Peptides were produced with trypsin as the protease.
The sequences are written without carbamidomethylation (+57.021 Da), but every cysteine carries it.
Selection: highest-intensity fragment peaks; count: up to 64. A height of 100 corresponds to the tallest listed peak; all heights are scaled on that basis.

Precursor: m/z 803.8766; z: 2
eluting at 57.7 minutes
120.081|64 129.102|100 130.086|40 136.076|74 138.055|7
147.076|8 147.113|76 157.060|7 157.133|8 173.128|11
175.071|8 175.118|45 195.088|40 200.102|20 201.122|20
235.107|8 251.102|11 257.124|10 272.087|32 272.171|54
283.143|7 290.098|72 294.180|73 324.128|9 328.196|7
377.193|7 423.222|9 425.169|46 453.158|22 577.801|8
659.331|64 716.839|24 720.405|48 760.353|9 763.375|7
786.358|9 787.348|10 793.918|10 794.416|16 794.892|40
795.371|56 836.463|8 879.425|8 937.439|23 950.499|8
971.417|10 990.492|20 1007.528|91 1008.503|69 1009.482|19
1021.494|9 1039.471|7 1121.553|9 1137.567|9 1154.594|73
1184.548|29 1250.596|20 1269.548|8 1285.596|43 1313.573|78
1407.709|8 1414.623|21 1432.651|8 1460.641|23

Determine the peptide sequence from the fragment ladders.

Neutral precursor mass: 1605.739 Da, from m/z 803.8766 at charge 2+.

y series, read from the C-terminus, starting from water plus a proton (19.018):
y1 147.113: +128.095 = K
y2 294.180: +147.067 = F
y3 423.222: +129.042 = E
y(n) 836.463: +413.241 = residues not identified by this step
y(n) 950.499: +114.036 = N
y(n) 1007.528: +57.029 = G
y(n) 1154.594: +147.066 = F
Final y -> MH+: 452.15 = residues not identified by this step

The b ions, taken from the N-terminus, build up from a proton (1.007):
b2 175.071: +174.064 = tentatively S + S
b3 290.098: +115.027 = D
b4 453.158: +163.060 = Y
b(n) 1313.573: +860.415 = residues not identified by this step
b(n) 1460.641: +147.068 = F
Whole peptide (MH+, less water) minus the last b ion: 128.09 = K

The steps fix <gap 174.064>DYFGN<gap 413.241>EFK, where a mass stands for residues that they leave open.

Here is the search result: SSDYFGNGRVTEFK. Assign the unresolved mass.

174.064: SS, 174.064 by calculation
413.241: GRVT, 413.239 by calculation
The whole peptide comes to 1605.742 Da, against 1605.739 measured.

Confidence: almost certain, 99%
Fragment ions: 147.113 (y1), 294.180 (y2), 423.222 (y3), 836.463 (y7), 950.499 (y8), 1007.528 (y9), 1154.594 (y10), 577.801 (y10^2), 659.331 (y11^2), 716.839 (y12^2), 760.353 (y13^2), 175.071 (b2), 290.098 (b3), 453.158 (b4), 1313.573 (b12), 1460.641 (b13), 129.102 (y1-H2O), 130.086 (y1-NH3), 990.492 (y9-NH3), 1137.567 (y10-NH3), 157.060 (b2-H2O), 272.087 (b3-H2O), 147.076 (a2), 425.169 (a4), 1432.651 (a13), 795.371 (precursor-NH3^2), 173.128 (internal-VT-CO), 201.122 (internal-VT), 120.081 (imm F), 136.076 (imm Y)